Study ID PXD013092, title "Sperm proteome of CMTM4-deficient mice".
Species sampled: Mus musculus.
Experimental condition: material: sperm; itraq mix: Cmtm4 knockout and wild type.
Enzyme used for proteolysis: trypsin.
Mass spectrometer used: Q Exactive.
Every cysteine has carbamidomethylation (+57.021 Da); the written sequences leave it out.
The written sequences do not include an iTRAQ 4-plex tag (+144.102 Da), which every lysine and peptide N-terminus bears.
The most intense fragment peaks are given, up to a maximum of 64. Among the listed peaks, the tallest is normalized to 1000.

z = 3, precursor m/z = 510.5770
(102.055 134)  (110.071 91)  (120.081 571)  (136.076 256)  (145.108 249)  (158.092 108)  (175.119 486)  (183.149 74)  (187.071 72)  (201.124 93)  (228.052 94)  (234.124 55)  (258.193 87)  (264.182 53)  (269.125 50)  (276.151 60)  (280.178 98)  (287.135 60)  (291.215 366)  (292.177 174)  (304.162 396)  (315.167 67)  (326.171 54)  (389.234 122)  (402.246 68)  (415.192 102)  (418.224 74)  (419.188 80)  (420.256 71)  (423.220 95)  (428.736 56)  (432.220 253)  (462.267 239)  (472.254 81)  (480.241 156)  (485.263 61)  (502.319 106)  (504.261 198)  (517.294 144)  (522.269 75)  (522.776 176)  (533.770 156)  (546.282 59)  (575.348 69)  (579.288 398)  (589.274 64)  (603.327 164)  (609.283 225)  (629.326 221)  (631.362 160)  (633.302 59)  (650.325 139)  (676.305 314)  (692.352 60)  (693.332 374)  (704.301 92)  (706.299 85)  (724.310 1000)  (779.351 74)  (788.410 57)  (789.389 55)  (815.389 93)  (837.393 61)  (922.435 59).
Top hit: FMGEDLNFQER, probability 99%
Mass error: -0.7 ppm
Matched intensity: 55%
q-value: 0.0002
Protein's organism: Mus musculus
Observed mass: 1528.709 Da
Stretches of unproven order: none
Peak annotations: 102.055 immonium E; 120.081 immonium F; 145.108 intact tag; 158.092 y_1-NH3; 175.119 y_1; 187.071 internal-GE; 264.182 a_1; 287.135 y_2-NH3; 292.177 b_1; 304.162 y_2; 415.192 y_3-NH3; 423.220 b_2; 432.220 y_3; 480.241 b_3; 579.288 y_4; 609.283 b_4; 676.305 y_5-NH3; 693.332 y_5; 706.299 b_5-H2O; 724.310 b_5; 788.410 y_6-H2O; 789.389 y_6-NH3; 837.393 b_6